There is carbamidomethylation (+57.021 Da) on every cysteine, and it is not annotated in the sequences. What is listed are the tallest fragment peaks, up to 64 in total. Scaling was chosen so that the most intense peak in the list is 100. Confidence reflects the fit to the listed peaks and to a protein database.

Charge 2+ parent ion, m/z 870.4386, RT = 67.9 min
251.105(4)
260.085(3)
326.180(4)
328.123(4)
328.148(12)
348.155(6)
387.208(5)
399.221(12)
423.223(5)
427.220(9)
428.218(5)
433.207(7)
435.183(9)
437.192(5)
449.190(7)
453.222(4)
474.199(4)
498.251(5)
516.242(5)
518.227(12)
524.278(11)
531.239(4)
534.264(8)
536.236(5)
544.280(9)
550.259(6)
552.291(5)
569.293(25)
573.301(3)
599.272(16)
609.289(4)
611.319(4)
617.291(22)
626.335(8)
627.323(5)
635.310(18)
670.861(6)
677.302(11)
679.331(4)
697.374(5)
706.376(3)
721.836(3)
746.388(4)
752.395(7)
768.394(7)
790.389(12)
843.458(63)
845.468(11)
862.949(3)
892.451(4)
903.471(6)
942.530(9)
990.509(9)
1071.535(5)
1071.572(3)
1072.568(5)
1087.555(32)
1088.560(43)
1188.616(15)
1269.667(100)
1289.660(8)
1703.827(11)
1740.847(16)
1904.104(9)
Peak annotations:
* 399.22 = int(TPSL)
* 433.21 = b4-H2O
* 449.19 = y3
* 531.24 = y4-NH3
* 534.26 = b5-H2O
* 544.28 = y9++
* 635.31 = b6-H2O
* 677.30 = y5
* 768.39 = y13-H2O++
* 790.39 = y6
* 903.47 = y7
* 990.51 = y8
* 1087.56 = y9
* 1088.56 = y9 isotope
* 1188.62 = y10
* 1289.66 = y11
Candidate peptides:
1) VSTYTTPSLIEVCNR (prob. 0.99)
Mods: only the fixed ones; Calculated mass: 1738.8560 Da; Precursor mass error: +3.8 ppm; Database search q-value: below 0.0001; Source protein: Uncharacterized transcriptional regulatory protein C3C7.04 (SPAC3C7.04, O14130); Residues: 105-119; Organism: Schizosaccharomyces pombe; Residues the ladder does not order: V1-Y4, E11-V12, C13-R15

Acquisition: Taxon: Schizosaccharomyces pombe 927. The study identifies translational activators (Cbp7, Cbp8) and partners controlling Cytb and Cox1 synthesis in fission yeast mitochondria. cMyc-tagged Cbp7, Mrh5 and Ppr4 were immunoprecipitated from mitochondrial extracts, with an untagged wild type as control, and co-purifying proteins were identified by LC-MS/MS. Sample details: material: mitochondria; extract: anti-cMyc immunoprecipitate. The proteins had been digested by trypsin. Which instrument? timsTOF Pro.